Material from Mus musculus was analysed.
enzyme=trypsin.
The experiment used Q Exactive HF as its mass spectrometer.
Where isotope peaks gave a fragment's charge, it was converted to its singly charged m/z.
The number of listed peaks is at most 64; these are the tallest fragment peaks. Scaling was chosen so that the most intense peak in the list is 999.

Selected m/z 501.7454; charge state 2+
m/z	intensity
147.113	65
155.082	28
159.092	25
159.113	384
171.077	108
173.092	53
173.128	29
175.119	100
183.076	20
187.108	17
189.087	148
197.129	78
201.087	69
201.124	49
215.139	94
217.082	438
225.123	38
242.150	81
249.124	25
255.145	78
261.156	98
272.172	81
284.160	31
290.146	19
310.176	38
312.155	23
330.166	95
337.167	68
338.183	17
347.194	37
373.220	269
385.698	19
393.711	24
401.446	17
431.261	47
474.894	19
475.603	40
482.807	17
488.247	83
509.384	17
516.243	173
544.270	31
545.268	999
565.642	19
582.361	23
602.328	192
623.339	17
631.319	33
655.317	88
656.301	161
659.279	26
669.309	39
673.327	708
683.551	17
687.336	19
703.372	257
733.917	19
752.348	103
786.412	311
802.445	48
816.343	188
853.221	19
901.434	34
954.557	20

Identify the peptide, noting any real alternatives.
TDLQGDTPR [almost certain, 99%]

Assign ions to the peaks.
175.119 [y1], 189.087 [a2], 217.082 [b2], 242.150 [internal LQ], 255.145 [y2-NH3], 272.172 [y2], 312.155 [b3-H2O], 330.166 [b3], 337.167 [y6 2+], 373.220 [y3], 393.711 [y7 2+], 488.247 [y4], 545.268 [y5], 655.317 [y6-H2O], 656.301 [y6-NH3], 673.327 [y6], 786.412 [y7], 901.434 [y8]

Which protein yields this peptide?
Diacylglycerol kinase zeta (Dgkz, Q80UP3), residues 888 to 896.